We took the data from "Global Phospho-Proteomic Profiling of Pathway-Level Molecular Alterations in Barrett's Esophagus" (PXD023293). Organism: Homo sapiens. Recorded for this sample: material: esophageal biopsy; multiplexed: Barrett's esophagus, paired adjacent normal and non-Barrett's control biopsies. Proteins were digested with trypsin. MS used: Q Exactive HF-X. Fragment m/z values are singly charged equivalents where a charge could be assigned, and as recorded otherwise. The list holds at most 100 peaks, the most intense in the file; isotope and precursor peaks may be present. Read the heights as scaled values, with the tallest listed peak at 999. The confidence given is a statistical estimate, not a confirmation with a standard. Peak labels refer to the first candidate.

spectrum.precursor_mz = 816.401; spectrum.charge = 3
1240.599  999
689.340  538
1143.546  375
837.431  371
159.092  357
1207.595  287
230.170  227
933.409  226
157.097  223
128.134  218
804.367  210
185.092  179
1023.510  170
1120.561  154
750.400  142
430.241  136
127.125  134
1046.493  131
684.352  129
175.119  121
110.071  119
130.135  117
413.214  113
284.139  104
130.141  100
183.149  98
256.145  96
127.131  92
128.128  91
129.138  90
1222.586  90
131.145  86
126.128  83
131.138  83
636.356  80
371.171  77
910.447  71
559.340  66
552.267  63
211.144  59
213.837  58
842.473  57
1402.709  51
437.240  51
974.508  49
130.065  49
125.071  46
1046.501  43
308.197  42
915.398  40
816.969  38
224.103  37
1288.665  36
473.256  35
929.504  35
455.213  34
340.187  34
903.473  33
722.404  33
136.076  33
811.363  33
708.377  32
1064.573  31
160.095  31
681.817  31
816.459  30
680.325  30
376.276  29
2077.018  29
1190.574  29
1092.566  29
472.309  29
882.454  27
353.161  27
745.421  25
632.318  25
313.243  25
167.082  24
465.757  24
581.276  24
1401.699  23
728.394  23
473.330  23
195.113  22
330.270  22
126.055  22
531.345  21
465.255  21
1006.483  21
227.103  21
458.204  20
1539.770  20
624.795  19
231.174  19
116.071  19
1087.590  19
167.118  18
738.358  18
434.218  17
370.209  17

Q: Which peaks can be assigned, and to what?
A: tag reporter at 126.128; tag reporter at 127.125; tag reporter at 127.131; tag reporter at 128.128; tag reporter at 128.134; tag reporter at 129.138; tag reporter at 130.135; tag reporter at 130.141; tag reporter at 131.138; tag reporter at 131.145; immonium Y at 136.076; a2 at 157.097; immonium W at 159.092; immonium W isotope at 160.095; b2-H2O at 167.082; int(PP-CO) at 167.118; y1 at 175.119; int(PL-CO) at 183.149; b2 at 185.092; int(PP) at 195.113; int(PL) at 211.144; tag ion at 230.170; tag ion isotope at 231.174; int(PW-CO) at 256.145; int(PW) at 284.139; int(PPL) at 308.197; int(PLE) at 340.187; b3-H2O at 353.161; b3 at 371.171; y4-NH3 at 413.214; y4 at 430.241; int(PPLE) at 437.240; int(PLED) at 455.213; b4 at 458.204; b6²⁺ at 465.255; b6²⁺ isotope at 465.757; int(NK[TMT6plex]) at 472.309; int(PPLED) at 552.267; int(SNK[TMT6plex]) at 559.340; y6 at 632.318; int(K[TMT6plex]YD) at 636.356; y7 at 689.340; int(SNK[TMT6plex]Y) at 722.404; int(WSNK[TMT6plex]) at 745.421; int(NK[TMT6plex]YD) at 750.400; y8 at 804.367; int(PWSNK[TMT6plex]) at 842.473; y9-H2O at 915.398; b6 at 929.504; y9 at 933.409; y10 at 1046.493; a7 at 1064.573; b7 at 1092.566; y11 at 1143.546; b8-NH3 at 1190.574; b8 at 1207.595; y12-H2O at 1222.586; y12 at 1240.599; b10 at 1401.699; y17 at 2077.018

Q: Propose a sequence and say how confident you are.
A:
1) SPWSNK[TMT6plex]YDPPLEDGAMPSAR (99%)

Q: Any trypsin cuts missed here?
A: Yes, 1; the enzyme did not cut after K6.